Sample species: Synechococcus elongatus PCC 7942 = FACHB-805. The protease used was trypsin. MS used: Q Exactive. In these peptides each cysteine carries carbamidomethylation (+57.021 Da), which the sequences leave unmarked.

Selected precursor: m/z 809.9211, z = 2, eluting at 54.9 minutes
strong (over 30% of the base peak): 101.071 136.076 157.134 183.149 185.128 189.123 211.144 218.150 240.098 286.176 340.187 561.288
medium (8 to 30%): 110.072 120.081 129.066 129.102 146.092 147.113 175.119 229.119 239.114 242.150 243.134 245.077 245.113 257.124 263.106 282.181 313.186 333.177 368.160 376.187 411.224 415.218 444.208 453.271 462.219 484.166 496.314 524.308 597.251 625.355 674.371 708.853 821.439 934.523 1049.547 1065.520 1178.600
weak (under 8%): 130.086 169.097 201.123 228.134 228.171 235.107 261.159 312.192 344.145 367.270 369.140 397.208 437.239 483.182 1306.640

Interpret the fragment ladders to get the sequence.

At charge 2+, a precursor m/z of 809.9211 gives a neutral mass of 1617.828 Da.

y ladder as read from the C-terminus, with water plus a proton (19.018) as the base:
y1 147.113: +128.095 = K
y2 218.150: +71.037 = A
y3 333.177: +115.027 = D
y4 462.219: +129.042 = E
y5 561.288: +99.069 = V
y6 674.371: +113.083 = L/I
y7 821.439: +147.068 = F
y8 934.523: +113.084 = L/I
y9 1049.547: +115.024 = D
y10 1178.600: +129.053 = E
y11 1306.640: +128.040 = Q
The gap from the last y ion to the whole peptide (MH+) is 312.19, which corresponds to perhaps R + R

b series | from N-terminus | start H+ (1.007):
b2 185.128: +184.121 = tentatively A + L/I, order unknown
b3 313.186: +128.058 = Q

So far the sequence reads (184.121 Da)QQEDLFLVEDAK, with masses in place of the unread parts. L stands for leucine or isoleucine, which have the same mass.

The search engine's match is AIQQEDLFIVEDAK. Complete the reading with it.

Gap 184.121 -> AI (184.121)
Total: 1617.825 Da calculated, 1617.828 Da from the precursor.

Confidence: 99%
Assigned peaks:
157.134,a2
101.071,Imm-Q
561.288,y5
218.150,y2
185.128,b2
120.081,Imm-F
462.219,y4
129.102,y1-H2O
821.439,y7
333.177,y3
674.371,y6
147.113,y1
1178.600,y10
411.224,y7^2+
313.186,b3
708.853,y12-H2O^2+
376.187,internal DLF
1049.547,y9
444.208,y4-H2O
934.523,y8
344.145,internal VED
130.086,y1-NH3
201.123,y2-NH3
1306.640,y11